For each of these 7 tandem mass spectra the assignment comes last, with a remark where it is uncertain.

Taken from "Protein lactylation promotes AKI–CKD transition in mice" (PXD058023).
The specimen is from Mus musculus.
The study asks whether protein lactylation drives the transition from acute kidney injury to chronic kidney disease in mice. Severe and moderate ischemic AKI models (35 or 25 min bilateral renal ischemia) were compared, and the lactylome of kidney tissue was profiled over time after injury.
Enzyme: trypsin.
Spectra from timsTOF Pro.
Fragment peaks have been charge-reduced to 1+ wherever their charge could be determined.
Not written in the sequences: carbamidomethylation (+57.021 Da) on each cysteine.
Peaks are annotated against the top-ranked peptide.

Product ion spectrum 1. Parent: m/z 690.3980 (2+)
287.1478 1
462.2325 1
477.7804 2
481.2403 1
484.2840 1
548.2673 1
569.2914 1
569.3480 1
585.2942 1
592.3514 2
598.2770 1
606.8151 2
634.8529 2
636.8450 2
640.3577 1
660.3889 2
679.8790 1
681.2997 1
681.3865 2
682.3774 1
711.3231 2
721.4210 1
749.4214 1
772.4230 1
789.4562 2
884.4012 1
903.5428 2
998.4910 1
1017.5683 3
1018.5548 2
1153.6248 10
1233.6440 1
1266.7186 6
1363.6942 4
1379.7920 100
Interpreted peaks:
y5	660.3889
y9	1153.6248
y10	1266.7186
b5	592.3514
precursor-H2O²⁺	681.3865
precursor	1379.7920
Likeliest peptide: LLHDLQIGEKK[hydroxyisobutyryl]
Reliability: very low
Next best: LLHDLQIGEK[hydroxyisobutyryl]K (very low)
The site of the modification is ambiguous.

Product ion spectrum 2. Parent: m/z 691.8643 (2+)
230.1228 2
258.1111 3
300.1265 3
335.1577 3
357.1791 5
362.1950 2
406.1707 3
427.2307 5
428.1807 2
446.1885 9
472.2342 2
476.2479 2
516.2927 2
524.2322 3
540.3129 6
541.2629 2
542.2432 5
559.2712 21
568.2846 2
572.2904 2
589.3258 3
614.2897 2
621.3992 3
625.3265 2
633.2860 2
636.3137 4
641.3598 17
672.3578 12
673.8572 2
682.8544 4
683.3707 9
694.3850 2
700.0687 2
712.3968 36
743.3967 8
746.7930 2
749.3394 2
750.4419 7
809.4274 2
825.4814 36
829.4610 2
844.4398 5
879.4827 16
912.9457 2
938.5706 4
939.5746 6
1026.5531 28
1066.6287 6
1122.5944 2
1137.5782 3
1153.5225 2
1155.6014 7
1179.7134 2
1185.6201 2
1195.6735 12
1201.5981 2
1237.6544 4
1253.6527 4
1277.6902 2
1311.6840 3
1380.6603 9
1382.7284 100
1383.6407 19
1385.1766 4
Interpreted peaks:
y4	621.3992
y5	750.4419
y6	879.4827
y7	1026.5531
y8	1155.6014
y10	1311.6840
b4	357.1791
b6	633.2860
y8-H2O	1137.5782
y9-NH3	1237.6544
precursor-H2O²⁺	682.8544
precursor	1382.7284
Likeliest peptide: AGVEFEEK[hydroxyisobutyryl]FLK
Reliability: moderate
Next best: AGVEFEEKFLK[hydroxyisobutyryl] (very low)
The site of the modification is ambiguous.
From protein: Glutathione S-transferase A3 (Gsta3, P30115)

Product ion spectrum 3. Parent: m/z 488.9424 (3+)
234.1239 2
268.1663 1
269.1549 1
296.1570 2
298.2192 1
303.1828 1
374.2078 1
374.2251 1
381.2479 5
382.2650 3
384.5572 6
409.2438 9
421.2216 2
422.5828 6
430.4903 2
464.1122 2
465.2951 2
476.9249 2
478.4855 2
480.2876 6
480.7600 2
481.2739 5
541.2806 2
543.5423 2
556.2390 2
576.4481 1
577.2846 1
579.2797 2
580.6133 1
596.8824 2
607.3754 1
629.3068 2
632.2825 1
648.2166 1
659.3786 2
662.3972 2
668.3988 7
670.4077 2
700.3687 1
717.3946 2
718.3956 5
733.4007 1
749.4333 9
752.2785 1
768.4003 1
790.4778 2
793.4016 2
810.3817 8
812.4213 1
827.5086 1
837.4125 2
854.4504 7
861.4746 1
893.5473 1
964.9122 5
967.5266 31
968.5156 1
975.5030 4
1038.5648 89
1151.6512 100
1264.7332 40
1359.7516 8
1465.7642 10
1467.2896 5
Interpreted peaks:
y2	303.1828
y3	374.2078
y5	717.3946
y6	854.4504
y7	967.5266
y8	1038.5648
y9	1151.6512
y9³⁺	384.5572
y10	1264.7332
y11²⁺	668.3988
y5-NH3	700.3687
y6-NH3	837.4125
y11-H2O²⁺	659.3786
b3-H2O	296.1570
b4-H2O	409.2438
b5-H2O	480.2876
Likeliest peptide: EAILAIHK[hydroxyisobutyryl]EAQR
Reliability: high
Calculated monoisotopic mass: 1463.8096 Da
Mass error: -2.9 ppm
Cleavages seen: 9 of 11
From protein: Alpha-actinin-4 (Actn4, P57780)

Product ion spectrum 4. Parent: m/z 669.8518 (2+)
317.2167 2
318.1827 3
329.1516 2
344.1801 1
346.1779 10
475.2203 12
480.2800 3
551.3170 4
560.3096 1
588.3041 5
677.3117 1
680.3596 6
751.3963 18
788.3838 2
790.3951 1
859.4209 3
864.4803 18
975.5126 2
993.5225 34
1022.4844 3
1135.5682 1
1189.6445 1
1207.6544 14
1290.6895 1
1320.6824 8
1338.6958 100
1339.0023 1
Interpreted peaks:
y3	317.2167
y4	480.2800
y5	551.3170
y6	680.3596
y7	751.3963
y8	864.4803
y9	993.5225
y10	1207.6544
b2	346.1779
b3	475.2203
b4	588.3041
b6	788.3838
b7	859.4209
b8	1022.4844
b9	1135.5682
y9-H2O	975.5126
y10-H2O	1189.6445
b2-NH3	329.1516
a2	318.1827
a4	560.3096
precursor	1338.6958
internal-K[hydroxyisobutyryl]E	344.1801
Likeliest peptide: MK[hydroxyisobutyryl]EIAEAYLGK
Reliability: high
Calculated monoisotopic mass: 1337.6901 Da
Mass error: -0.8 ppm
Cleavages seen: 9 of 10
From protein: Heat shock cognate 71 kDa protein (Hspa8, P63017)

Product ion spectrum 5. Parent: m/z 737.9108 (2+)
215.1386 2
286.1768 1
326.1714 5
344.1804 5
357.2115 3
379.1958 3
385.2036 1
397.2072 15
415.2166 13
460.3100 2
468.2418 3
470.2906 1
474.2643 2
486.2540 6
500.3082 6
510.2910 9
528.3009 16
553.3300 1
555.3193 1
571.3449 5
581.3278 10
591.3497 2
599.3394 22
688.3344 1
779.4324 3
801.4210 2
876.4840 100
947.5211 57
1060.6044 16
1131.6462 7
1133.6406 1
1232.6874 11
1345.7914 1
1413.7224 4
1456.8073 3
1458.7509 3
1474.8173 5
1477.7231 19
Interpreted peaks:
y3	460.3100
y4	591.3497
y6	779.4324
y7	876.4840
y8	947.5211
y8²⁺	474.2643
y9	1060.6044
y10	1131.6462
y11	1232.6874
b3	344.1804
b4	415.2166
b5	528.3009
b6	599.3394
b3-H2O	326.1714
b4-H2O	397.2072
b5-H2O	510.2910
b6-H2O	581.3278
a2	215.1386
a5	500.3082
a6	571.3449
precursor	1474.8173
internal-ITA	286.1768
internal-TALA	357.2115
Likeliest peptide: EITALAPSTMK[Lactyl]IK
Reliability: high
Calculated monoisotopic mass: 1473.8113 Da
Mass error: -2.9 ppm
Cleavages seen: 8 of 12

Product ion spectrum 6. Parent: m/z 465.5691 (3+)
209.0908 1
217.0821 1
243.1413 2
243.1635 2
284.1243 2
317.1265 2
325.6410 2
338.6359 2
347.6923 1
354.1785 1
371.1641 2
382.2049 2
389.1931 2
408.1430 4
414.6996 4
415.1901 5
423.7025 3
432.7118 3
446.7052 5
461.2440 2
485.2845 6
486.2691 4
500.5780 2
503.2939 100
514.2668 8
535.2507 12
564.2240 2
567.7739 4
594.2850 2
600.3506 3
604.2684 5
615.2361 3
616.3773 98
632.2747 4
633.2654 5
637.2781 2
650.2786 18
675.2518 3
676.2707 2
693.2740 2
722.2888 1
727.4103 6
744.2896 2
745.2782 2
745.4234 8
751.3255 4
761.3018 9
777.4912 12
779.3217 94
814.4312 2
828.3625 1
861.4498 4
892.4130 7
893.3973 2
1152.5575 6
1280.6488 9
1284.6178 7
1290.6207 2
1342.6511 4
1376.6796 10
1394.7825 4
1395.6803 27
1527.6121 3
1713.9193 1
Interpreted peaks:
y3	503.2939
y4	616.3773
y5	745.4234
y8	1152.5575
y9	1280.6488
b2	243.1413
b4	535.2507
b5	650.2786
b5²⁺	325.6410
b6	779.3217
b7	892.4130
b7²⁺	446.7052
y3-H2O	485.2845
y3-NH3	486.2691
y5-H2O	727.4103
y8-H2O²⁺	567.7739
b5-H2O	632.2747
b5-NH3²⁺	317.1265
b6-H2O	761.3018
a6	751.3255
internal-YED	408.1430
Likeliest peptide: NKYEDEINK[hydroxyisobutyryl]R
Reliability: high
Calculated monoisotopic mass: 1393.6838 Da
Mass error: +1.2 ppm
Cleavages seen: 6 of 9

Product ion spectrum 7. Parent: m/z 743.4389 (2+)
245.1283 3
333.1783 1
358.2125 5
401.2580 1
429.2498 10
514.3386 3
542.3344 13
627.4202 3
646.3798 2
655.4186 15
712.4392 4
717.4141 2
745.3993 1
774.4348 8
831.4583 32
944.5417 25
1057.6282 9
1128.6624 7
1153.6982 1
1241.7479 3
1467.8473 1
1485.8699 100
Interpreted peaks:
y3	333.1783
y5	646.3798
y6	717.4141
y7	774.4348
y8	831.4583
y9	944.5417
y10	1057.6282
y11	1128.6624
y12	1241.7479
b2	245.1283
b3	358.2125
b4	429.2498
b5	542.3344
b6	655.4186
b7	712.4392
b11	1153.6982
a4	401.2580
a5	514.3386
a6	627.4202
precursor	1485.8699
Likeliest peptide: PFLAILGGAK[hydroxyisobutyryl]VADK
Reliability: high
Calculated monoisotopic mass: 1484.8603 Da
Mass error: +2.0 ppm
Cleavages seen: 9 of 13
From protein: Phosphoglycerate kinase 1 (Pgk1, P09411)